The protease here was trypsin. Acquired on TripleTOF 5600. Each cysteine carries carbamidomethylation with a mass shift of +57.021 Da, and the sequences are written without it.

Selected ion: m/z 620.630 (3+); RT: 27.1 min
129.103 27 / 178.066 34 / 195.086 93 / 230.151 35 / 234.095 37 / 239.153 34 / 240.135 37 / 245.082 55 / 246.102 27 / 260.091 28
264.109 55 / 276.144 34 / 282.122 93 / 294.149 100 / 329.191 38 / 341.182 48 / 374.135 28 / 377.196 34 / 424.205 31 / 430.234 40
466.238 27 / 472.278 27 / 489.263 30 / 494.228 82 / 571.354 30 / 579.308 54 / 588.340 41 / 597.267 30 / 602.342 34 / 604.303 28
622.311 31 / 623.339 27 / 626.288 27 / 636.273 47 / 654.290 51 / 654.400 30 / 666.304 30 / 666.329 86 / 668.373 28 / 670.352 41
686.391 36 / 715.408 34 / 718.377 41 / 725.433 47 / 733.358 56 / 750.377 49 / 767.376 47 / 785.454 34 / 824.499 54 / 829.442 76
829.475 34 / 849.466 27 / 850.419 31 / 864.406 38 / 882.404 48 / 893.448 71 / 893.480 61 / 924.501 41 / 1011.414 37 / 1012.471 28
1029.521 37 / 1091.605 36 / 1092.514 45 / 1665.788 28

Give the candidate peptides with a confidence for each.
GHSLSDGLDEVQKAEM[Oxidation]K
Chance of being right: 99%

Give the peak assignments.
129.103 [y1-H2O], 195.086 [b2], 230.151 [y2-CH4SO], 260.091 [int SDG], 264.109 [b3-H2O], 282.122 [b3], 294.149 [y2], 377.196 [b4-H2O], 430.234 [y4-CH4SO], 494.228 [y4], 597.267 [b6], 604.303 [y5-H2O], 622.311 [y5], 636.273 [b7-H2O], 654.290 [b7], 686.391 [y6-CH4SO], 733.358 [y13 2+], 750.377 [y6], 767.376 [b8], 785.454 [y7-CH4SO], 849.466 [y7], 864.406 [b9-H2O], 882.404 [b9], 1092.514 [b11-H2O], 1665.788 [y15]

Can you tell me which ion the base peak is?
You are looking at y2 at m/z 294.149, which corresponds to the last 2 residues (MK), charge 1+.